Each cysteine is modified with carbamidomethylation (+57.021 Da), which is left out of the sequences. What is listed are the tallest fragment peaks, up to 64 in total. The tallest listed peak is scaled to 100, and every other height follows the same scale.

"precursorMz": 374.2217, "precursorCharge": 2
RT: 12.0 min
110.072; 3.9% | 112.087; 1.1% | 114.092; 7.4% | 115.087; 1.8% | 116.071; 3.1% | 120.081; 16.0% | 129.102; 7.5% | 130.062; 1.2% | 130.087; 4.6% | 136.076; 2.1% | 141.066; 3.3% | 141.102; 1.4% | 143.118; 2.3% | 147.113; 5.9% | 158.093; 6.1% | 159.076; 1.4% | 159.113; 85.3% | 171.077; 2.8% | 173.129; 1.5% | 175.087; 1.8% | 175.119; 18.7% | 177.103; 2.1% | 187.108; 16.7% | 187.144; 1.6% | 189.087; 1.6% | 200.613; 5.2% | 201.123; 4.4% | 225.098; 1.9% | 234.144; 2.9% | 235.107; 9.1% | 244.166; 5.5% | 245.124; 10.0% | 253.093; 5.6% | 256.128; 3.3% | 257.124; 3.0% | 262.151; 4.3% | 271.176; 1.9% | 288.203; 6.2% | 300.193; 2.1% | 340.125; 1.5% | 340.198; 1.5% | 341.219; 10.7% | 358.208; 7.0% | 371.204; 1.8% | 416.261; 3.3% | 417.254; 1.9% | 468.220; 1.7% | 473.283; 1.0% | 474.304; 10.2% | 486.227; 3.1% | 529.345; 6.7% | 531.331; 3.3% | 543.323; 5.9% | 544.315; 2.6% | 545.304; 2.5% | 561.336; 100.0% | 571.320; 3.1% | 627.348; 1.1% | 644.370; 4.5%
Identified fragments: {"y1": 175.119, "y2": 262.151, "y4": 474.304, "y5": 561.336, "b2": 187.108, "y1-NH3": 158.093, "y2-NH3": 245.124, "y3-NH3": 358.208, "y5-H2O": 543.323, "y5-NH3": 544.315, "b3-H2O": 256.128, "a2": 159.113, "internal LS-CO": 173.129, "internal LS": 201.123, "internal SVL": 300.193, "imm R-NH3": 112.087}
Candidate: SVSVLSR
Reliability: good
Modified residues: none; Molecular formula: C31H58N10O11; Matched intensity: 63%; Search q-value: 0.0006; Protein's organism: Apis mellifera; Order not shown by the fragments: S1-V2, V4-L5

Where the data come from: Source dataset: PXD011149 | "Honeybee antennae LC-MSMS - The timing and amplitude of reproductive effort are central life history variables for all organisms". The biological source of the sample is Apis mellifera. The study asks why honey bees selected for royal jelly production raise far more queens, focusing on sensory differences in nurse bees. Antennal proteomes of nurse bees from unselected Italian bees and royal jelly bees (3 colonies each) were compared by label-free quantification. Enzyme used for proteolysis: trypsin. MS used: Q Exactive.